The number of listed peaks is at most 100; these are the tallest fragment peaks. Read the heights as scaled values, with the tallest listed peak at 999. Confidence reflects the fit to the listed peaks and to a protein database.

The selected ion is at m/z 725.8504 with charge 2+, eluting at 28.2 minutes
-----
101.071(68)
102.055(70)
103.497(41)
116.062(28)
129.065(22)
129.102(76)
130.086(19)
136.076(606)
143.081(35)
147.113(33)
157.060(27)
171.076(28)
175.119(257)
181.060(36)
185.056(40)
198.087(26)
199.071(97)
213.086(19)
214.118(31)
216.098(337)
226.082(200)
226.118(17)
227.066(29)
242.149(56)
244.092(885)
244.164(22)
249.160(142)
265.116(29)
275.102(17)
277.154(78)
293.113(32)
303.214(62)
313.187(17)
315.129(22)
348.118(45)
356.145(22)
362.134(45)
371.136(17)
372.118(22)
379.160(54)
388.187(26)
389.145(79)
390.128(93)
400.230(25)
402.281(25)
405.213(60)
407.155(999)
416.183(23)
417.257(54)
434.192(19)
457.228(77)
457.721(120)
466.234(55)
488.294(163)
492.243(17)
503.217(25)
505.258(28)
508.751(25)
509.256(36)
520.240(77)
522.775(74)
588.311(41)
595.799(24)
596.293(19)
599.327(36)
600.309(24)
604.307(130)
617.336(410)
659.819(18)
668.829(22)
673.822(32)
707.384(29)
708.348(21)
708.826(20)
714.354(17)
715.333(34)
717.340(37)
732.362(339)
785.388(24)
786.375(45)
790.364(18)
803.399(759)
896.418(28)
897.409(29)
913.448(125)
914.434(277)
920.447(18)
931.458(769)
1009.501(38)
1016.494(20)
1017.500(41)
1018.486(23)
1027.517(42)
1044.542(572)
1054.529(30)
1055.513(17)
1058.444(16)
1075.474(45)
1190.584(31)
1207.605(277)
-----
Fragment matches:
- imm Q, 101.071
- imm E, 102.055
- imm Y, 136.076
- y1, 175.119
- a2, 216.098
- b2-18, 226.082
- b2-17, 227.066
- int LQ, 242.149
- b2, 244.092
- int YL-28, 249.160
- int EY-28, 265.116
- int EY-18, 275.102
- int YL, 277.154
- int EY, 293.113
- y2, 303.214
- int LQA, 313.187
- int QAD, 315.129
- a3, 379.160
- b3-18, 389.145
- b3-17, 390.128
- y3-17, 400.230
- int YLQ, 405.213
- b3, 407.155
- y3, 417.257
- y8-18^2+, 457.228
- y8-17^2+, 457.721
- y8^2+, 466.234
- y4, 488.294
- a4, 492.243
- b4-17, 503.217
- b4, 520.240
- y9^2+, 522.775
- y10-17^2+, 595.799
- y5-18, 599.327
- y5-17, 600.309
- y10^2+, 604.307
- y5, 617.336
- y11-18^2+, 659.819
- y11^2+, 668.829
- y6-18, 714.354
- y6-17, 715.333
- parent-17^2+, 717.340
- y6, 732.362
- y7-18, 785.388
- y7-17, 786.375
- y7, 803.399
- y8-18, 913.448
- y8-17, 914.434
- y8, 931.458
- y9-17, 1027.517
- y9, 1044.542
- y10-17, 1190.584
- y10, 1207.605
Possible sequences:
1. NEYLQADEANKR - 0.99
Mods: none
Chemical formula: C60H95N19O23
Monoisotopic mass: 1449.6848 Da
Bonds covered: 11 of 11
Protein match: E3 ubiquitin-protein ligase RNF14 (RNF14, Q9UBS8)
Measured neutral mass: 1449.686 Da

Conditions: Taxon: Homo sapiens. Sample conditions: strain: VCaP; material: prostate cancer cell line. The digest was prepared with trypsin. Instrument and fragmentation method: Q Exactive Plus, HCD.